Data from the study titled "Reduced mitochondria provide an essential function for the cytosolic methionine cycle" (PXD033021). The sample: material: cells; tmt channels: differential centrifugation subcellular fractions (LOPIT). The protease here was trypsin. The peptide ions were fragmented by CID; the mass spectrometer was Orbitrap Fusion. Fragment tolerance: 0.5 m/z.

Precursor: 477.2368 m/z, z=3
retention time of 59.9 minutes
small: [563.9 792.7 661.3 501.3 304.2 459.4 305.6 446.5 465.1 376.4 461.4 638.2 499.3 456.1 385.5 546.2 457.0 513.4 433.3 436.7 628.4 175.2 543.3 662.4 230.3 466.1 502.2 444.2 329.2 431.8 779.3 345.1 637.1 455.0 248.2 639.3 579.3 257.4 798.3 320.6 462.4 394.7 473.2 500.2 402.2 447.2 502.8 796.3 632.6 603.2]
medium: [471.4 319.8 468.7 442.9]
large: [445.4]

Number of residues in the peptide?
Peptide length = 10 residues.

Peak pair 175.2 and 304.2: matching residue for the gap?
Gap of 129.0 observed, consistent with residue mass 129.0 for glutamate (E).

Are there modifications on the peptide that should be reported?
Yes, it carries a TMT 6/10/11-plex tag on the N-terminus.

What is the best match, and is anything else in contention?
[+229.1629]-DGVHMDIEER (confident, 99%)

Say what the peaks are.
y1+ at 175.2; y2+ at 304.2; b4++ at 319.8; b5-H2O++ at 376.4; y3+ at 433.3; b6++ at 442.9; y7++ at 465.1; precursor-H2O+++ at 471.4; b7++ at 499.3; b3+ at 501.3; b3+ iso1 at 502.2; y4+ at 546.2; b8++ at 563.9; b9++ at 628.4; y5+ at 661.3; y5+ iso1 at 662.4

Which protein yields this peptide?
GTPase LSG1-2 (PAPYR_4945, A0ABQ8UIU6), residues 742 to 751.